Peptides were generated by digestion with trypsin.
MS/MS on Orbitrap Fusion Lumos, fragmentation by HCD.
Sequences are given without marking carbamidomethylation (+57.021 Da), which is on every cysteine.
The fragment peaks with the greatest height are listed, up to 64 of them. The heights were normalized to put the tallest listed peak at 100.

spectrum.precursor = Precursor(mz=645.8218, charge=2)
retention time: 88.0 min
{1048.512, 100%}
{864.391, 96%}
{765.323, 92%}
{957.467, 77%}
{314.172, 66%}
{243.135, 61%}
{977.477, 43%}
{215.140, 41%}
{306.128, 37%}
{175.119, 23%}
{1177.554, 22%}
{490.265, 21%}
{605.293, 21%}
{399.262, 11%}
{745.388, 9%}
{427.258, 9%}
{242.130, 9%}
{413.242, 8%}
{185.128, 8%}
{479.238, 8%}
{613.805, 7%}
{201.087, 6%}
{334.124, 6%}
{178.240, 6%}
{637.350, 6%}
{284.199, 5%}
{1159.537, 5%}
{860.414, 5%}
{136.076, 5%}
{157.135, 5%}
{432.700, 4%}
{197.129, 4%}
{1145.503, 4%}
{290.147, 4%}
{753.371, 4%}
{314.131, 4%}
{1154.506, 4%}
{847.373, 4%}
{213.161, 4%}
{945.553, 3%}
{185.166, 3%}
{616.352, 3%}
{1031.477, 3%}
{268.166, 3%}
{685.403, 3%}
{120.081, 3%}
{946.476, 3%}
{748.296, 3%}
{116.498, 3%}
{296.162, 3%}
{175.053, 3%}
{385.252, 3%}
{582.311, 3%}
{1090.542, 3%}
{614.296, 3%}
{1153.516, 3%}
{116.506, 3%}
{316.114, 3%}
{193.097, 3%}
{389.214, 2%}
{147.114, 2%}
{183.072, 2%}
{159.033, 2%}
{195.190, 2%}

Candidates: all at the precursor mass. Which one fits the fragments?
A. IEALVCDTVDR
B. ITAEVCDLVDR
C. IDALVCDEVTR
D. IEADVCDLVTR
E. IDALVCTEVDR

Option A.

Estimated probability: 99%
Ions assigned: 175.119 is y1, 290.147 is y2, 389.214 is y3, 490.265 is y4, 605.293 is y5, 765.323 is y6, 864.391 is y7, 432.700 is y7(2+), 977.477 is y8, 1048.512 is y9, 1177.554 is y10, 243.135 is b2, 314.172 is b3, 427.258 is b4, 748.296 is y6-NH3, 847.373 is y7-NH3, 1159.537 is y10-H2O, 296.162 is b3-H2O, 215.140 is a2, 399.262 is a4, 157.135 is int AL-CO, 185.128 is int AL, 185.166 is int LV-CO, 201.087 is int EA, 213.161 is int LV, 284.199 is int ALV, 413.242 is int EALV